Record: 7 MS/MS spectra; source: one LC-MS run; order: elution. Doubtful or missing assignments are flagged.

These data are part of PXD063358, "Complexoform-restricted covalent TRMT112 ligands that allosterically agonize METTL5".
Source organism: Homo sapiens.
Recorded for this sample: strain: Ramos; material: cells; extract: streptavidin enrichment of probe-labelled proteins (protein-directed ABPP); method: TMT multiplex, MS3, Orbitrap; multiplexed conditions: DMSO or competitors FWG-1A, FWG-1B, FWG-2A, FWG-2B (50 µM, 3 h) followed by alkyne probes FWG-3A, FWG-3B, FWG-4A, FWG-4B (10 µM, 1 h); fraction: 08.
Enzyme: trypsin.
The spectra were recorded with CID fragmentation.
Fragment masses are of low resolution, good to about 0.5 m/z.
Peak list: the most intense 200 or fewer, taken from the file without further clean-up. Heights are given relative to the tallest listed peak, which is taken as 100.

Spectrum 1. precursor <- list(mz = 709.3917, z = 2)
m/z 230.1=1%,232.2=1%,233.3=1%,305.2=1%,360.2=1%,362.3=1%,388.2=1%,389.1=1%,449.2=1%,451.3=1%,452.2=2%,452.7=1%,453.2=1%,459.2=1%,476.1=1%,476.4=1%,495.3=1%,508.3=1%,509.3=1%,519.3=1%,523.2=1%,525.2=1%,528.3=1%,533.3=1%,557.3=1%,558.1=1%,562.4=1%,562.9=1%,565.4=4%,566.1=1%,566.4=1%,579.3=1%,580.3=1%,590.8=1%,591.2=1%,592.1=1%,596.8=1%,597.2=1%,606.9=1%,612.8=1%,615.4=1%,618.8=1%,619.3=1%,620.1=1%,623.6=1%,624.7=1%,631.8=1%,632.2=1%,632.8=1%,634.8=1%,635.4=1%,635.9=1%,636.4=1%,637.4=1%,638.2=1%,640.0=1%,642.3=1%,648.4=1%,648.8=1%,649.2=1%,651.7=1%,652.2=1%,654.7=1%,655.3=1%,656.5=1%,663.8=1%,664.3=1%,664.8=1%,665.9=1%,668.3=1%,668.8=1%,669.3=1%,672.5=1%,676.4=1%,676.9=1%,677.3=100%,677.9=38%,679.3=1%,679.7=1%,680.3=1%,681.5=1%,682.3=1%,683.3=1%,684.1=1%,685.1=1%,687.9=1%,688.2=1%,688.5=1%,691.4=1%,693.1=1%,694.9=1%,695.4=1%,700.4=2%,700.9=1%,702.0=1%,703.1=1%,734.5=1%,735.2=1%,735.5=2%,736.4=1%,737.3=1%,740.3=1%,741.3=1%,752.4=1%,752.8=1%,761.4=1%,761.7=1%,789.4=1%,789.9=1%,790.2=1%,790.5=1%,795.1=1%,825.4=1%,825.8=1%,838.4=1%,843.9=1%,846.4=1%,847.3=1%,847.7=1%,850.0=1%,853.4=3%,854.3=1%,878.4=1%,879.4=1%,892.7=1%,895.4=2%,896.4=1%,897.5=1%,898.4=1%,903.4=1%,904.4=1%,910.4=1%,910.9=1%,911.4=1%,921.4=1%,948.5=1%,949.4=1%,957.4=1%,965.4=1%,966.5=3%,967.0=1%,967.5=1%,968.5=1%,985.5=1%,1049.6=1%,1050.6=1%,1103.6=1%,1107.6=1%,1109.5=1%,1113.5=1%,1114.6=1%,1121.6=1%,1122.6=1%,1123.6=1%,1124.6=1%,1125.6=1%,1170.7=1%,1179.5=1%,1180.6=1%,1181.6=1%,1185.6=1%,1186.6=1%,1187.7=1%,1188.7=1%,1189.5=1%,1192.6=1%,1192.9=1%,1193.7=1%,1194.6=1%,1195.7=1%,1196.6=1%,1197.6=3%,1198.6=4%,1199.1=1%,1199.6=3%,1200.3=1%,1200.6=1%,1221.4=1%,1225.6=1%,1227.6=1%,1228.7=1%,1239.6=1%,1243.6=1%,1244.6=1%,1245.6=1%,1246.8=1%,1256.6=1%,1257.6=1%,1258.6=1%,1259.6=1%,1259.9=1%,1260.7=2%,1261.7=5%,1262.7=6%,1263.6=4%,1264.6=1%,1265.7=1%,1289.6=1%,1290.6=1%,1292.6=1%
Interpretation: [TMTpro]-M[Oxidation]AC[Carbamidomethyl]GLGGK[TMTpro]
ID confidence: good
Assigned peaks: 565.4: y3, 853.4: b5, 966.5: y7, 854.3: b5 M+1

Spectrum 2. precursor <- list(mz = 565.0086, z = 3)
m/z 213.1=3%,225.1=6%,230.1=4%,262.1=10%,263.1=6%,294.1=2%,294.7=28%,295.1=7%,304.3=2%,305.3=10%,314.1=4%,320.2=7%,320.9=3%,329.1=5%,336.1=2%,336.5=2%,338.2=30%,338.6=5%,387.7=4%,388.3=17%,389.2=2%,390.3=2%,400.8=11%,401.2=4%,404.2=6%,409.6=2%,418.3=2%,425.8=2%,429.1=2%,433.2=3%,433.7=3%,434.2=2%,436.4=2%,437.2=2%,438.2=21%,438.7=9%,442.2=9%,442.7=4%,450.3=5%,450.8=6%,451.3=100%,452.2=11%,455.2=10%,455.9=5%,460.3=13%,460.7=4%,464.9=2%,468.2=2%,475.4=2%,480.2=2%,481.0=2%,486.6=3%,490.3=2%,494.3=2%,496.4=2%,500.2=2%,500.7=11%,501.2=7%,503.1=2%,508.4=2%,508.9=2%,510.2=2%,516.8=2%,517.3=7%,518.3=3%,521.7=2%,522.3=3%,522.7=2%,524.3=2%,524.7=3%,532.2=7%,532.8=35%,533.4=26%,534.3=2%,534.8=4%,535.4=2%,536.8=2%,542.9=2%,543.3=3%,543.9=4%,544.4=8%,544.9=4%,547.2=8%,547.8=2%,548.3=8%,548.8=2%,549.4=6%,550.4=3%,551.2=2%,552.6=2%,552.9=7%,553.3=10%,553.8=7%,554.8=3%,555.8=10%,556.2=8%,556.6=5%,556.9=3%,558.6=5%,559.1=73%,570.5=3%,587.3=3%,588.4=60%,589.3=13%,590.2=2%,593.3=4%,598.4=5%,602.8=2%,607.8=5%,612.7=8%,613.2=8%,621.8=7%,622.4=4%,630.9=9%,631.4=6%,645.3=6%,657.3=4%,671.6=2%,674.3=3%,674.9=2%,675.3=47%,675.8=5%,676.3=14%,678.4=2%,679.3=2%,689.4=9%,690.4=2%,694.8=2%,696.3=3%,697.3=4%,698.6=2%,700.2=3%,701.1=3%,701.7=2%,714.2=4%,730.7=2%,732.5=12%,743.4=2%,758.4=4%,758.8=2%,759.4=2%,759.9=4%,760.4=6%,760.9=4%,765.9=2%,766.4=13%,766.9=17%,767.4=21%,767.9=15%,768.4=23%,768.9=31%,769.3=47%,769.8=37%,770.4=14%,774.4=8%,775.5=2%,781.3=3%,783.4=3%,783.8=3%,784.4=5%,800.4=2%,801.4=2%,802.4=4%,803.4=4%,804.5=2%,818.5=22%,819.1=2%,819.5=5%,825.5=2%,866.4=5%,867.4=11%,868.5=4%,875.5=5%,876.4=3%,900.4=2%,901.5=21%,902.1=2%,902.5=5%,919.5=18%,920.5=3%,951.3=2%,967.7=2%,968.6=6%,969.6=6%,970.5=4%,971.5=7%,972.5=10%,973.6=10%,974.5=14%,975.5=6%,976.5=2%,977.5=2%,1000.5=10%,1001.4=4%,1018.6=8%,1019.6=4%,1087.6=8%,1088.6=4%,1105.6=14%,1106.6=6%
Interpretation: [TMTpro]-VLATETVSHK[TMTpro]
ID confidence: firm
Assigned peaks: 451.3: y1, 559.1: precursor-H2O+++, 588.4: b3 or y2, 675.3: y3, 338.2: y3++, 294.7: y2++ or b3++, 818.5: b5, 438.2: y5++, 901.5: b6-H2O, 919.5: b6, 1105.6: y7 or b8, 460.3: b6++, 452.2: y1 M+1, 400.8: b5-H2O++, 553.3: y7++ or b8++, 689.4: b4, 1018.6: b7, 774.4: y4, 404.2: b1, 875.5: y5, 1019.6: b7 M+1, 920.5: b6 M+1, 876.4: y5 M+1, 690.4: b4 M+1, 775.5: y4 M+1

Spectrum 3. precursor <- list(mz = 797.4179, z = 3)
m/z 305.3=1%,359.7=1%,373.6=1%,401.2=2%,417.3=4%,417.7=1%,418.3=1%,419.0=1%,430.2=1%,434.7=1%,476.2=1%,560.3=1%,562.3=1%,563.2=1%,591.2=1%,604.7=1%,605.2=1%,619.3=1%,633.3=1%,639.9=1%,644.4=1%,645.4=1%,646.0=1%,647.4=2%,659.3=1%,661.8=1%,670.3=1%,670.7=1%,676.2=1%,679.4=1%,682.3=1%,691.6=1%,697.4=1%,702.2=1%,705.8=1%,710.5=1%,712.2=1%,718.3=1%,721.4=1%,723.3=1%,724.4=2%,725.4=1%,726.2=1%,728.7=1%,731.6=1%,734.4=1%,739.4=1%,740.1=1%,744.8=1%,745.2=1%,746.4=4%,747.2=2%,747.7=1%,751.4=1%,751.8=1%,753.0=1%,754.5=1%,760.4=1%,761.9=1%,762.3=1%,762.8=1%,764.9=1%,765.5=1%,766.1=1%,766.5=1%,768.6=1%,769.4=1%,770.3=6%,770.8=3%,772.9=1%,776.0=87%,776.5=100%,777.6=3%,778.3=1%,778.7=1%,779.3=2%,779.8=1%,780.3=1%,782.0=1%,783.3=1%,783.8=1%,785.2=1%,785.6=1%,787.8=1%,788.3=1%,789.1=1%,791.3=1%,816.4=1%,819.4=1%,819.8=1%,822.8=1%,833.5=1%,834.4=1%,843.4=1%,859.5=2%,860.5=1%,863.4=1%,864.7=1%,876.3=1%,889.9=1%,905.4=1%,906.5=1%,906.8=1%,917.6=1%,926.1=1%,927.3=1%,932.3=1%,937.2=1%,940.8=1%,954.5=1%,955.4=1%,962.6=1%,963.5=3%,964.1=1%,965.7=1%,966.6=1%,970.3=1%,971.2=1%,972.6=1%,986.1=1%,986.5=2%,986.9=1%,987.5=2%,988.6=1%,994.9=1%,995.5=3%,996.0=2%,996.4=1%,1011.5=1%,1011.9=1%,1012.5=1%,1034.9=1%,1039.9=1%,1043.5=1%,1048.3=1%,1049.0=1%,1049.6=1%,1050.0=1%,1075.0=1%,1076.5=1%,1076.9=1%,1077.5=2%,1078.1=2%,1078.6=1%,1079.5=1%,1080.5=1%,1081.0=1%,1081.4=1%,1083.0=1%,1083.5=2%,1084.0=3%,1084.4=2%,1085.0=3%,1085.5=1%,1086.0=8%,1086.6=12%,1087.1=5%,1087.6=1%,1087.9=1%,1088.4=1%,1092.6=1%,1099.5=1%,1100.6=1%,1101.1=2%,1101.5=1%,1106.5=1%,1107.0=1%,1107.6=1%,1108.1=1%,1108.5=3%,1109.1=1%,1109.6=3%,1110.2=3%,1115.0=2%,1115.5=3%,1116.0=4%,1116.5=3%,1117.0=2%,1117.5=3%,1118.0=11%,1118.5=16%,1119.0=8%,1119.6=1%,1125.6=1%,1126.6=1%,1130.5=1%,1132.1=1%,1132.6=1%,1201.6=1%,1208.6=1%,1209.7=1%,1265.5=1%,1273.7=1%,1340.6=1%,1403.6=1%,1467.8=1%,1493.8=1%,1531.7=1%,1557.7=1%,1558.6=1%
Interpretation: [TMTpro]-NGGNVLQMM[Oxidation]YEK[TMTpro]PER
ID confidence: fair
Other contenders: [TMTpro]-NGGNVLQM[Oxidation]MYEK[TMTpro]PER (speculative)
Assigned peaks for the leading candidate: 1118.5: b8, 770.3: b11-H2O++, 746.4: b5, 417.3: y4++, 995.5: b12++, 401.2: y3, 859.5: b6, 647.4: b4, 747.2: b5 M+1, 860.5: b6 M+1

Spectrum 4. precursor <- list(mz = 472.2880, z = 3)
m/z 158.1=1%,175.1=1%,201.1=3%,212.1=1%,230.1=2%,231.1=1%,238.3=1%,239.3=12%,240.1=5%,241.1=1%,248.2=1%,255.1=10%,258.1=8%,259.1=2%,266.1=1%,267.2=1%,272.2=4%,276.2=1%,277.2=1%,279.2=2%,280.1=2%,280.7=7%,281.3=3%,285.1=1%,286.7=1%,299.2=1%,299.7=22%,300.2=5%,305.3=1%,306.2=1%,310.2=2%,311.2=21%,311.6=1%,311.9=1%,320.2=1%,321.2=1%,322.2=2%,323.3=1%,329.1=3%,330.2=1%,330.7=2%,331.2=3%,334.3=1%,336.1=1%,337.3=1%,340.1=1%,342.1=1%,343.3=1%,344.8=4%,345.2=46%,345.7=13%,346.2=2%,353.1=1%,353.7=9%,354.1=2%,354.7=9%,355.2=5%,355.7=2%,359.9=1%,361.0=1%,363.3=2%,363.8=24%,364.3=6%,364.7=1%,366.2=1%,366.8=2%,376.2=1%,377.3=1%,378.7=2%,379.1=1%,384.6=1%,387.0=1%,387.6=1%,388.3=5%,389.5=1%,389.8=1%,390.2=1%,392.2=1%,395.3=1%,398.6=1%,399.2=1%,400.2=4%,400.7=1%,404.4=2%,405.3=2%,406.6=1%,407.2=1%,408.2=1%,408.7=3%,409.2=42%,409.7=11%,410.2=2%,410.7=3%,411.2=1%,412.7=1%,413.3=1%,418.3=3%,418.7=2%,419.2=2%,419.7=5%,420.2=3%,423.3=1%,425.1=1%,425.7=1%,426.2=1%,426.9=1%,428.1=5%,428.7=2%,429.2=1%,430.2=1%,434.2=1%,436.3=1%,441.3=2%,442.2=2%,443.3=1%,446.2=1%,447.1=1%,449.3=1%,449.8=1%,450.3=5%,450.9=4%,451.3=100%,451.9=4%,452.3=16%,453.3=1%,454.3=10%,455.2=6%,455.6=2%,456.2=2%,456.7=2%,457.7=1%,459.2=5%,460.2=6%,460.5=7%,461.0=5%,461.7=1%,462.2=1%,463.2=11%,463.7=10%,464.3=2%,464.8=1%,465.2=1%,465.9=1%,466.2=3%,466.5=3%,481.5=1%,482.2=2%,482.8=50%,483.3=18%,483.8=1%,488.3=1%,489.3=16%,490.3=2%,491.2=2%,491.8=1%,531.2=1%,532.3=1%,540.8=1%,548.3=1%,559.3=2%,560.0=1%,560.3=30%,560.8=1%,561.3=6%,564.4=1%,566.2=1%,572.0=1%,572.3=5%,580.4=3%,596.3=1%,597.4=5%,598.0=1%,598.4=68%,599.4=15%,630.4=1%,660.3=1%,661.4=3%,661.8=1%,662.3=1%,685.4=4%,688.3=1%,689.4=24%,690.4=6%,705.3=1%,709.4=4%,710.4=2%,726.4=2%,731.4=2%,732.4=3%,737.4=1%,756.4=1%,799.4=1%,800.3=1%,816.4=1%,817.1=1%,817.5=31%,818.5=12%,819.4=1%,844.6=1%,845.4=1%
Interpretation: [TMTpro]-LAAEQFK[TMTpro]
ID confidence: firm
Assigned peaks: 451.3: y1, 598.4: y2, 482.8: b6++, 345.2: b4++, 409.2: b5++, 817.5: b5, 560.3: b3, 689.4: b4, 363.8: y3++, 299.7: y2++, 489.3: b2, 599.4: y2 M+1, 818.5: b5 M+1, 463.7: y5++, 690.4: b4 M+1, 709.4: y3-NH3, 418.3: b1, 580.4: y2-H2O, 726.4: y3, 710.4: y3-NH3 M+1

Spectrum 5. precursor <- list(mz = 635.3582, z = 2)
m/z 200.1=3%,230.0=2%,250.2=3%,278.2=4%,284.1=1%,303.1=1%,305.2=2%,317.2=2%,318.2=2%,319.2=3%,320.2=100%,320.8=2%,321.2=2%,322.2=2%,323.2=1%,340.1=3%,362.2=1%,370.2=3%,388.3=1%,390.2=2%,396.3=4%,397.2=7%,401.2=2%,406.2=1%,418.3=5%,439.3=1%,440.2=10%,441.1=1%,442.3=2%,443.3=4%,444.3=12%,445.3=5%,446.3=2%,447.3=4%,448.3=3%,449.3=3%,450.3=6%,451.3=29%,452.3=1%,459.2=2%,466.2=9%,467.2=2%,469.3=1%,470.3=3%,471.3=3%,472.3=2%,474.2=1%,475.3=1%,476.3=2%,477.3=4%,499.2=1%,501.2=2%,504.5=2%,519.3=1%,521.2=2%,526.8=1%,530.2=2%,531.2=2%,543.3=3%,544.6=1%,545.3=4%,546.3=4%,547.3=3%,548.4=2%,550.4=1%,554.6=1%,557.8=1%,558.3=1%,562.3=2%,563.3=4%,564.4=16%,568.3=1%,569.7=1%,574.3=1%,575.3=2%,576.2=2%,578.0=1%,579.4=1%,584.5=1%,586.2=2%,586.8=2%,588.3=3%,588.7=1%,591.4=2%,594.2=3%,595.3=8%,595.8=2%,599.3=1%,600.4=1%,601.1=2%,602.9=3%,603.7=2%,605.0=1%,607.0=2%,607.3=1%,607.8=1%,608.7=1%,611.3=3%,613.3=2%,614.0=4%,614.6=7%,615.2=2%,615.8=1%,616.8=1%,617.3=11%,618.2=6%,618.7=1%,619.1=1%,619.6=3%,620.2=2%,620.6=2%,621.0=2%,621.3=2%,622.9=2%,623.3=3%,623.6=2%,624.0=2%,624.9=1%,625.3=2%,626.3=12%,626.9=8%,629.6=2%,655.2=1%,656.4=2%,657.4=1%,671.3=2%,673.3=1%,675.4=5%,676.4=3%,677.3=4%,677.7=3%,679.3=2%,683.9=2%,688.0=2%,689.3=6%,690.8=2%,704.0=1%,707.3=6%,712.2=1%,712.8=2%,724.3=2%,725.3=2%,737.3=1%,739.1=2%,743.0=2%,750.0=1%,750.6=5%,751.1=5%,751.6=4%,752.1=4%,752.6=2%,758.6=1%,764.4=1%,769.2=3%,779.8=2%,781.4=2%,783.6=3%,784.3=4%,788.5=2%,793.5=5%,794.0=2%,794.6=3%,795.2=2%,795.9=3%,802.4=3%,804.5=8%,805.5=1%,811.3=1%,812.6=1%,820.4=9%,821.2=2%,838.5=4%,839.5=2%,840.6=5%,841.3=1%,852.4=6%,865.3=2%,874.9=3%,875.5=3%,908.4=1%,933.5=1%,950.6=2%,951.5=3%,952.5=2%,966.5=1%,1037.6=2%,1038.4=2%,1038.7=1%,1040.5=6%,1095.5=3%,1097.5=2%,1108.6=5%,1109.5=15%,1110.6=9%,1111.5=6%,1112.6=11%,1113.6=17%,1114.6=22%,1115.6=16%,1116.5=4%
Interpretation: [TMTpro]-LQEYLSGR
ID confidence: good
Assigned peaks: 626.3: precursor-H2O++, 820.4: b4-H2O, 595.3: y5, 852.4: y7, 675.4: b3, 418.3: b1, 838.5: b4, 951.5: b5, 1095.5: b7, 319.2: y3, 390.2: a1, 952.5: b5 M+1, 839.5: b4 M+1

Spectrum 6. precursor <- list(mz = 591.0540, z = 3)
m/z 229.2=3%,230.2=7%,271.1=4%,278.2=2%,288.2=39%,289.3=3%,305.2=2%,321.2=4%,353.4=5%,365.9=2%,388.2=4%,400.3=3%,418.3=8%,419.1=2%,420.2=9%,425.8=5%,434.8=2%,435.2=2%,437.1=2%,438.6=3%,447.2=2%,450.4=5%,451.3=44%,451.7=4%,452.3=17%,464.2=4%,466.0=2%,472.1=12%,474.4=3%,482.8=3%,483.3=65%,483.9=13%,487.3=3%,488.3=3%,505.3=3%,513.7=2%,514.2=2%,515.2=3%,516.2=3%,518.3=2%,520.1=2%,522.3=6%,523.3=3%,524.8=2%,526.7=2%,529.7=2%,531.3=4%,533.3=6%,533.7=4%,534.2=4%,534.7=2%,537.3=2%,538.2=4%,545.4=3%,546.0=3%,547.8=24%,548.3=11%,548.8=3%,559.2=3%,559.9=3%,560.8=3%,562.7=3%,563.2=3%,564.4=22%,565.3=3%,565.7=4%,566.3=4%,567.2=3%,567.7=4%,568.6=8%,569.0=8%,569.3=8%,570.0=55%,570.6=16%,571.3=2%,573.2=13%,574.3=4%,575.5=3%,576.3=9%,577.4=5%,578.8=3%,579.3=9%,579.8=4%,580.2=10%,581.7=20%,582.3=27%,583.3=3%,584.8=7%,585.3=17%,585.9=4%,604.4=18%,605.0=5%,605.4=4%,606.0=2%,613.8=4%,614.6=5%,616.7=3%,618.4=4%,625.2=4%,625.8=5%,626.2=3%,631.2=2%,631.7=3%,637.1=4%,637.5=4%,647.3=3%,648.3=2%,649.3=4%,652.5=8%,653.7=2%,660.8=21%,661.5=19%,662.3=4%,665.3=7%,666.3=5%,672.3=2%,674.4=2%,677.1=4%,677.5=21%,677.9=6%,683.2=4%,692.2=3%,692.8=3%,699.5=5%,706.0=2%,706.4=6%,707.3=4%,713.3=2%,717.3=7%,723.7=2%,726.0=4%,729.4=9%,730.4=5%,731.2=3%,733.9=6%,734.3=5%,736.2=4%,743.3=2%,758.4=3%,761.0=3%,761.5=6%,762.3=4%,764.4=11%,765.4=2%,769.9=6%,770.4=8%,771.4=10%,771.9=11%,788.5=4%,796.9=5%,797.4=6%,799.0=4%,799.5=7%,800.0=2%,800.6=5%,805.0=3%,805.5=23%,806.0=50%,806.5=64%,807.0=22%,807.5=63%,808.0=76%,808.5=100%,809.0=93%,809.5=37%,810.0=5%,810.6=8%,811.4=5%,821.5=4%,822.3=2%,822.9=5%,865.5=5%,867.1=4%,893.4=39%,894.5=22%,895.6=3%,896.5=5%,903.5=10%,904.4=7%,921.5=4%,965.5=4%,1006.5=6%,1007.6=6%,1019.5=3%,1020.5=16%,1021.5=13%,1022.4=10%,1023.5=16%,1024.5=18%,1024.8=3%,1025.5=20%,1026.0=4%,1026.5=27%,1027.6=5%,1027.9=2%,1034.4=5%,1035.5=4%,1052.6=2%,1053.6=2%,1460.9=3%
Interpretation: [TMTpro]-LK[TMTpro]DELLK[TMTpro]
ID confidence: firm
Assigned peaks: 483.3: b3++, 806.5: y4, 451.3: y1, 547.8: b4++, 564.4: y2, 677.5: y3, 660.8: b6++, 604.4: b5++, 585.3: precursor-H2O+++, 903.5: y5-H2O, 418.3: b1, 904.4: y5-H2O M+1, 965.5: b3, 921.5: y5, 565.3: y2 M+1, 419.1: b1 M+1

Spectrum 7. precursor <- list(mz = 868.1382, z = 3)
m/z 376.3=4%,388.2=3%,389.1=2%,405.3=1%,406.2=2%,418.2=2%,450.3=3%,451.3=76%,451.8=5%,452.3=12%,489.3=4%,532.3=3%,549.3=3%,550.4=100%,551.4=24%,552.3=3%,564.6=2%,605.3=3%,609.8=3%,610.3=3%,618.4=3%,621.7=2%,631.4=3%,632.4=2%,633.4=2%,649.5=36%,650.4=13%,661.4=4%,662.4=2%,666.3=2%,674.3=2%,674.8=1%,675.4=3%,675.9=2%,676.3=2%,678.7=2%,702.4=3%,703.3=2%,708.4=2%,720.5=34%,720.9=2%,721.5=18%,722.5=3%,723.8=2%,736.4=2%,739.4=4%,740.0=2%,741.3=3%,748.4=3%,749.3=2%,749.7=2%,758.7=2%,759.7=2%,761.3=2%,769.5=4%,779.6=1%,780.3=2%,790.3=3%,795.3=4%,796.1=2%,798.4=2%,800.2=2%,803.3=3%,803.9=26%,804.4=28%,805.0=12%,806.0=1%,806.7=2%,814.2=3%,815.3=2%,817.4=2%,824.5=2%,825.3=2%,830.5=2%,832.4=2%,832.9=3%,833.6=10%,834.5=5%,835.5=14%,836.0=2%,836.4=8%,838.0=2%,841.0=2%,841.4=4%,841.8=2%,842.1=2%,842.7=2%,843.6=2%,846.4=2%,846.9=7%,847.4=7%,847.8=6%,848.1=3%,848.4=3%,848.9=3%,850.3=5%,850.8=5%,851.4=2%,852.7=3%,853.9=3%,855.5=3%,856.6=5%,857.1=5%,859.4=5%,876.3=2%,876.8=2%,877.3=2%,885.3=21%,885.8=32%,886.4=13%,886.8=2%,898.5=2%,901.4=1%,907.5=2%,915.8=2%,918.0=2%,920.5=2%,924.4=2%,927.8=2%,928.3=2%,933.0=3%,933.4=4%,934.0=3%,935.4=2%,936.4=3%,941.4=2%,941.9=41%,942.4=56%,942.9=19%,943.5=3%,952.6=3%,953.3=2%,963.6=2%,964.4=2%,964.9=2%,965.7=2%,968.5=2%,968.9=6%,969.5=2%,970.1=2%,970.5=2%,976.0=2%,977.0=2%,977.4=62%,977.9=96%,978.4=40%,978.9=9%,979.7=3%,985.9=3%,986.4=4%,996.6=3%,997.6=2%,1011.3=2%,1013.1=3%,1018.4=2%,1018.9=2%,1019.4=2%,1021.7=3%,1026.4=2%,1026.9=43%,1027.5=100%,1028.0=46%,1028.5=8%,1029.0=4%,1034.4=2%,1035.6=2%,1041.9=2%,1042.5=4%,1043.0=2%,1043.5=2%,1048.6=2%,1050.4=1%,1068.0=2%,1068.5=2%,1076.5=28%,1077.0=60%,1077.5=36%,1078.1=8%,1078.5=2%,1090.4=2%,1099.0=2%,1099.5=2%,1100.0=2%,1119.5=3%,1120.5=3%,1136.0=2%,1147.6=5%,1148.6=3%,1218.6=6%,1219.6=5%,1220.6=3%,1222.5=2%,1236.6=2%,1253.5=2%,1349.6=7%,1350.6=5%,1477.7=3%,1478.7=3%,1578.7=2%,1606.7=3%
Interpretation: [TMTpro]-ALGDSSPSQAMQEYIAVVK[TMTpro]
ID confidence: firm
Assigned peaks: 550.4: y2, 1027.5: b17++, 977.9: b16++, 451.3: y1, 1077.0: b18++, 942.4: b15++, 649.5: y3, 720.5: y4, 885.8: b14++, 804.4: b13++, 551.4: y2 M+1, 835.5: b6, 650.4: y3 M+1, 833.6: y5, 1349.6: b11, 1218.6: b10, 834.5: y5 M+1, 1147.6: b9, 1219.6: b10 M+1, 1350.6: b11 M+1, 489.3: b2, 376.3: b1, 661.4: b4, 748.4: b5, 996.6: y6, 1478.7: b12 M+1, 1148.6: b9 M+1, 1477.7: b12, 997.6: y6 M+1, 749.3: b5 M+1, 662.4: b4 M+1